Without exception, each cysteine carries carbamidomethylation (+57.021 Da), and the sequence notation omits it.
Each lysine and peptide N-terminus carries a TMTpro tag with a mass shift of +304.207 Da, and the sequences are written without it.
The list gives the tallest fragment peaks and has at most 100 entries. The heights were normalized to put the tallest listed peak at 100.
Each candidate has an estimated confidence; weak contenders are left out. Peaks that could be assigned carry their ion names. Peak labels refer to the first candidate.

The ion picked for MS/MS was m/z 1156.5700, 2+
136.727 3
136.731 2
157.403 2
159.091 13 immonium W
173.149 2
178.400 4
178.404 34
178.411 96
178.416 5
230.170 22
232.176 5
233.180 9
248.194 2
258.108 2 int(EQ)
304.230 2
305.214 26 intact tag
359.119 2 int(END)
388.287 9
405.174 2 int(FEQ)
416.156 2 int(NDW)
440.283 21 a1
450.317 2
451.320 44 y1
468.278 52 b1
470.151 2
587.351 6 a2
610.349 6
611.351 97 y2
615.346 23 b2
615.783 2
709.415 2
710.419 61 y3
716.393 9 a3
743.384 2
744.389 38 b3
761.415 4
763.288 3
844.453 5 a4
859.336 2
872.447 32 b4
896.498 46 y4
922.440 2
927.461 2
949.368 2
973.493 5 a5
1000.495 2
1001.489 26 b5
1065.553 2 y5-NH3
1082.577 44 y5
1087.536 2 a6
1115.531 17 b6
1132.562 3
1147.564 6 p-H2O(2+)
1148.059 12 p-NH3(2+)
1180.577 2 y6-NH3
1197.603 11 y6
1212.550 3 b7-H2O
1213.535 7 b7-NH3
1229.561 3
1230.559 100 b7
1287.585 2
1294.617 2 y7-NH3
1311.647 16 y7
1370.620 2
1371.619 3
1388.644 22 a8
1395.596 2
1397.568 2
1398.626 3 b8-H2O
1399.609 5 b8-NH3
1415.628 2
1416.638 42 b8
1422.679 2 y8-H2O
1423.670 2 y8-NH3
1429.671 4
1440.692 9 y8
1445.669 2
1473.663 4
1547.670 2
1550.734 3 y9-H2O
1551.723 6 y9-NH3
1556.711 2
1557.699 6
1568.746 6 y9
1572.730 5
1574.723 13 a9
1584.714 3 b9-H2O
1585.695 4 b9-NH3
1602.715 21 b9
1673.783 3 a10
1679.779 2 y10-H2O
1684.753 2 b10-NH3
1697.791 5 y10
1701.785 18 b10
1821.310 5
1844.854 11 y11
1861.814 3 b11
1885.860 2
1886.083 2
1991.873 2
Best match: YFEQENDWWVCK, probability 99%
Precursor error: +1.1 ppm | Matched intensity: 76% | Cleavages seen: 11 of 11 | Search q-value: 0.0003 | Protein match: Actin-related protein 2/3 complex subunit 1B (ARPC1B, O15143) | Residues: 124-135 | Measured neutral mass: 2311.125 Da

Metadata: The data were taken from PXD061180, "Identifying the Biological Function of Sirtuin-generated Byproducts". This sample is of Homo sapiens origin. Conditions of this sample: strain: HCT116; material: cell lysate; extract: soluble fraction after 48-58 °C heat gradient; multiplexed treatments: water control, O-acetyl-ADP-ribose, ADP-ribose, nicotinamide, NAD, AMP (1 mM each). Proteins were cut into peptides with trypsin. Instrument and fragmentation method: Orbitrap Fusion Lumos, HCD.